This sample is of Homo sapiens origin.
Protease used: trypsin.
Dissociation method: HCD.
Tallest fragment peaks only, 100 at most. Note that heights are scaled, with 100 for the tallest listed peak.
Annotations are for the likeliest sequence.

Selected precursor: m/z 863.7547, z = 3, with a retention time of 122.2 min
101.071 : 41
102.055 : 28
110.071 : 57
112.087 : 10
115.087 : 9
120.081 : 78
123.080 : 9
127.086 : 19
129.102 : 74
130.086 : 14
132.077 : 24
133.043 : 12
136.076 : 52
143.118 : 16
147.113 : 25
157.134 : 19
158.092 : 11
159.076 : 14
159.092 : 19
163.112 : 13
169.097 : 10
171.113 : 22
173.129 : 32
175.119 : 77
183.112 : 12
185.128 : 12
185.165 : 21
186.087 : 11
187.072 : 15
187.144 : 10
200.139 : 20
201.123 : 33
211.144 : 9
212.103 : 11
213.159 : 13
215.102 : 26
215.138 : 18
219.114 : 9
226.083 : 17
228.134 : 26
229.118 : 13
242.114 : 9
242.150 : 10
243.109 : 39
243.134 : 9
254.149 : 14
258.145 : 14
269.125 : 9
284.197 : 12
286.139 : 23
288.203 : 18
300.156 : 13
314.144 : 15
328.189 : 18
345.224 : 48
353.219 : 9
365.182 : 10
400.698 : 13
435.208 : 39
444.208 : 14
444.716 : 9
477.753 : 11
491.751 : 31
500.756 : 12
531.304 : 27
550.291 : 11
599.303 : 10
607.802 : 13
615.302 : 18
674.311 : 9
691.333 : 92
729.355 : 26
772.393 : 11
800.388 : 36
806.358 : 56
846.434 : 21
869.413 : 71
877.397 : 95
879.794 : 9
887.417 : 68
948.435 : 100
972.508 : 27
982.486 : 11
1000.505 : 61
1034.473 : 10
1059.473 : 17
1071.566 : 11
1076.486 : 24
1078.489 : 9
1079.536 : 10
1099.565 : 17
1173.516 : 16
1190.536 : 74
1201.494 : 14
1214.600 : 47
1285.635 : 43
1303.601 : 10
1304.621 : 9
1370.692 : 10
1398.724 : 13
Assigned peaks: y(1) at 175.119, y(2) at 288.203, y(3) at 345.224, y(4) at 531.304, y(5) at 691.333, y(6) at 806.358, y(7) at 877.397, y(8) at 948.435, y(9) at 1076.486, y(10) at 1190.536, b(5) at 615.302, b(6) at 729.355, b(6)^2 at 365.182, b(7) at 800.388, b(7)^2 at 400.698, b(8) at 887.417, b(8)^2 at 444.208, b(9) at 1000.505, b(9)^2 at 500.756, b(10) at 1099.565, b(10)^2 at 550.291, b(11) at 1214.600, b(11)^2 at 607.802, b(12) at 1285.635, b(13) at 1398.724, y(1)-17 at 158.092, y(5)-17 at 674.311, y(9)-17 at 1059.473, y(10)-17 at 1173.516, b(2)-17 at 269.125, b(8)-18 at 869.413, b(8)-18^2 at 435.208, b(9)-18 at 982.486, b(9)-18^2 at 491.751, a(1) at 102.055, a(7) at 772.393, a(9) at 972.508, int(GI-28) at 143.118, int(AI-28) at 157.134, int(AS) at 159.076, int(GI) at 171.113, int(SL-28) at 173.129, int(SL-18) at 183.112, int(AI) at 185.128, int(IV-28) at 185.165, int(NA) at 186.087, int(DA) at 187.072, int(LN-28) at 200.139, int(SL) at 201.123, int(IV) at 213.159, int(VD) at 215.102, int(LN) at 228.134, int(NQ) at 243.109, int(VDA) at 286.139, int(DAI) at 300.156, int(NQA) at 314.144, int(IVD) at 328.189, imm Q at 101.071, imm R-17 at 112.087, imm C(cam) at 133.043, imm W at 159.092
Candidates, best first: {"ERESLNASIVDAINQAADC[Carbamidomethyl]WGIR selected as M+1": "90%"}
Molecular formula: C108H174N34O38S
Source protein: Stomatin-like protein 2, mitochondrial (STOML2, Q9UJZ1)
Neutral mass: 2588.242 Da (M+1 peak)
Stretches of unproven order: E1-L5